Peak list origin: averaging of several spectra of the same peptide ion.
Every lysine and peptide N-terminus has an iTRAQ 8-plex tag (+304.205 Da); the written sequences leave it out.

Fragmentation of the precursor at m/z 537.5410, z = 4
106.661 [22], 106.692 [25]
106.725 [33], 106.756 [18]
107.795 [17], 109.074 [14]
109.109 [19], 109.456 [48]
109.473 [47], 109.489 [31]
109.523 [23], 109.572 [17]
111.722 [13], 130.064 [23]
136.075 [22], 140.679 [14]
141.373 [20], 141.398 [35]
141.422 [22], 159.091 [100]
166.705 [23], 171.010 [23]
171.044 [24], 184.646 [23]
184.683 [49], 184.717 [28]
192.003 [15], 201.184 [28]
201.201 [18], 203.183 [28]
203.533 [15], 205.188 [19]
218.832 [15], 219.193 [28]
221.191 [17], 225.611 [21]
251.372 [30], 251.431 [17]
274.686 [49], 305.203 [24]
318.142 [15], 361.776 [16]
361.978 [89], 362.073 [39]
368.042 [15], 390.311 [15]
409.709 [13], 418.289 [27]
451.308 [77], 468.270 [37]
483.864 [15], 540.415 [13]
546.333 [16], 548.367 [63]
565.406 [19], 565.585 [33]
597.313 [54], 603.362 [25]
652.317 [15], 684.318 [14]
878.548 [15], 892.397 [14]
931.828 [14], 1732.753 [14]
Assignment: YEPGWWDTFLPK
Reliability: good, 90%
Mods: only the fixed ones; Molecular formula: C91[13C]14H147N21[15N]2O25; Monoisotopic mass: 2146.1349 Da; Backbone bonds with an ion: 4 of 11; Source protein: Protein YCF54, chloroplastic (YCF54, Q9LVM3); Taxon: Arabidopsis thaliana; Residues the ladder does not order: P3-L10
Peak assignments: 136.08: Imm-Y, 159.09: Imm-W, 274.69: y2 2+, 305.20: whole tag, 451.31: y1, 468.27: b1, 548.37: y2, 597.31: b2

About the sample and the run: organism=Arabidopsis thaliana. These are HCD spectra.